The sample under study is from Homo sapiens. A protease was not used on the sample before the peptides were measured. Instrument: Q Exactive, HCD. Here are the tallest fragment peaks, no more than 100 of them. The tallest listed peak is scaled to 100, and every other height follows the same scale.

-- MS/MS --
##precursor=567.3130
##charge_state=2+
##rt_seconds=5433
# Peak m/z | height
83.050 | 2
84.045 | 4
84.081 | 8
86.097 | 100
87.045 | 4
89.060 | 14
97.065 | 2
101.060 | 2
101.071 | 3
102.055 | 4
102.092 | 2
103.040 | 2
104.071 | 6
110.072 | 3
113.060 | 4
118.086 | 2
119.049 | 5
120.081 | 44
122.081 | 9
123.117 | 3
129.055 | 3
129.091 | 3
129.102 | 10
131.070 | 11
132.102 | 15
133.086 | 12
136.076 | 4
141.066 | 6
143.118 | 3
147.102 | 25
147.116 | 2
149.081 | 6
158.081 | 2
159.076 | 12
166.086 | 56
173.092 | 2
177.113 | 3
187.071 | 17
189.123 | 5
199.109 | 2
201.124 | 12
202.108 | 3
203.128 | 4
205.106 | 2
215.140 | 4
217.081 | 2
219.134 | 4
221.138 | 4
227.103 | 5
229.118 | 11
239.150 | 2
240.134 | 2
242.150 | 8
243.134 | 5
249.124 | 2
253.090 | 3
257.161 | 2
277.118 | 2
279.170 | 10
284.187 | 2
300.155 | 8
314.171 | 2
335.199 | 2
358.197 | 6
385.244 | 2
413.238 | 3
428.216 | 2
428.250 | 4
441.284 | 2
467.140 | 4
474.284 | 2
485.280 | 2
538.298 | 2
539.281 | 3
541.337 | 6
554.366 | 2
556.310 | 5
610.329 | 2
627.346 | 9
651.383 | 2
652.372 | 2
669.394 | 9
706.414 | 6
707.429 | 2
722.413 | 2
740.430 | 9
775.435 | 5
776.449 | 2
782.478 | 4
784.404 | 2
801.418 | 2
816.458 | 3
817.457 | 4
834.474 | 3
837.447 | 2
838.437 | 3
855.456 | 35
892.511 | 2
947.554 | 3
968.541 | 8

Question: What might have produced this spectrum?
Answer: GELQKAIDLF (prob. 99%)

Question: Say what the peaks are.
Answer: 166.09 y1 +F | 279.17 y2 +L | 706.41 y6 | 834.47 y7 +Q | 947.55 y8 +L | 474.28 y8++ | 187.07 b2 +GE | 300.16 b3 +L | 428.22 b4 +Q | 556.31 b5 +K | 627.35 b6 +A | 740.43 b7 +I | 855.46 b8 +D | 968.54 b9 +L | 816.46 y7-H2O | 538.30 b5-H2O | 539.28 b5-NH3 | 722.41 b7-H2O | 837.45 b8-H2O | 838.44 b8-NH3 | 159.08 a2 | 201.12 internal ID-CO | 215.14 internal EL-CO | 229.12 internal ID | 242.15 internal LQ | 243.13 internal EL | 257.16 internal QK | 413.24 internal AIDL | 428.25 internal KAID | 441.28 internal LQKA | 84.05 E-H2O immonium | 84.08 K-NH3 immonium | 86.10 L/I immonium | 101.07 Q immonium | 102.06 E immonium | 120.08 F immonium

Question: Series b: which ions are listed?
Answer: b2, b3, b4, b5, b6, b7, b8 and b9.

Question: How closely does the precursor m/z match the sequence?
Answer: Calculated m/z 567.3137 implies an error of -1.2 ppm.

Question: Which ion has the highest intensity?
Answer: m/z 86.097 is labelled L/I immonium, which refers to the immonium ion of leucine or isoleucine.